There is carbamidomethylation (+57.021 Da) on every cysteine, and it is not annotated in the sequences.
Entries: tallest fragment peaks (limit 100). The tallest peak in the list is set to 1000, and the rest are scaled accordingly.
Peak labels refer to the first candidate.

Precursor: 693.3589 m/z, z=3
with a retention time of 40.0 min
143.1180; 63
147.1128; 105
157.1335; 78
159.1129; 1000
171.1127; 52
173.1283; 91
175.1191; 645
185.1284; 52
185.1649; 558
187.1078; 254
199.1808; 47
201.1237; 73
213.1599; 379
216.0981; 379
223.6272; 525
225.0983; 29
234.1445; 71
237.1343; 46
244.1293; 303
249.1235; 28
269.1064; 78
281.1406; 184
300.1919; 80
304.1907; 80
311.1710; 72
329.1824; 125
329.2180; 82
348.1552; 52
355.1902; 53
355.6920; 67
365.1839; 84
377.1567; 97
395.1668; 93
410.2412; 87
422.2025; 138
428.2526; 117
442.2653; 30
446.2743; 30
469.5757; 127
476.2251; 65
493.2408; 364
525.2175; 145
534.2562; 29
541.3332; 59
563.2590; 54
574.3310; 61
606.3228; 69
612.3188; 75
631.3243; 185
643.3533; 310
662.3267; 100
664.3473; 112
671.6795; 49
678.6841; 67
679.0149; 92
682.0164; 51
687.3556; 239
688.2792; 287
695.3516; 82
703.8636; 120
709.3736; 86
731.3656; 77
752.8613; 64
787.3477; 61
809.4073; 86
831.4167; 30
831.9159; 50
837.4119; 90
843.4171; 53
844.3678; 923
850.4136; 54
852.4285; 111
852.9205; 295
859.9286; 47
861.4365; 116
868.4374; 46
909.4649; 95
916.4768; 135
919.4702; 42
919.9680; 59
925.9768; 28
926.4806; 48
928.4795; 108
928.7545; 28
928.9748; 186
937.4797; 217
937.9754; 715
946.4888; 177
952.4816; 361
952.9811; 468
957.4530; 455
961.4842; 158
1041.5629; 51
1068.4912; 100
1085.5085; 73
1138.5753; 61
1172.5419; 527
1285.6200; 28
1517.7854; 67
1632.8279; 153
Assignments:
175.1191  y1+
223.6272  y3++
281.1406  y4++
703.8636  y11++
861.4365  y14++
612.3188  y15+++
946.4888  y16++
631.3243  y16+++
664.3473  y17+++
187.1078  b2+
244.1293  b3+
1041.5629  b10+
1517.7854  b14+
1632.8279  b15+
952.4816  b17++
695.3516  y11-NH3++
752.8613  y12-NH3++
809.4073  y13-NH3++
852.4285  y14-H2O++
852.9205  y14-NH3++
909.4649  y15-NH3++
937.4797  y16-H2O++
937.9754  y16-NH3++
159.1129  a2+
687.3556  prec-H2O+++
952.9811  b17++ isotope
Match: SVGLSLDRVNFTVEDRDR
Estimated confidence: 0.90
Modifications: none | Chemical formula: C87H144N28O31 | Error: -0.2 ppm | Matched intensity: 43% | Organism: Cupriavidus necator | Precursor neutral mass: 2077.055 Da | Order not fixed by the main ion series: S5-D7, R8-N10, F11-E14, R16-D17

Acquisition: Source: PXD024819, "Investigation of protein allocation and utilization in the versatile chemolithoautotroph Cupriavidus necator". The sample is from Cupriavidus necator H16. Conditions of this sample: strain: H16 (DSM 428); genome: GCA_000009285.2; material: whole cells; setting: chemostat steady state; medium: minimal medium, ammonium limitation (fructose carbon source); dilution rate: 0.25 per hour. Protein cleavage by trypsin. The instrument was Q Exactive HF, and the fragmentation method was HCD.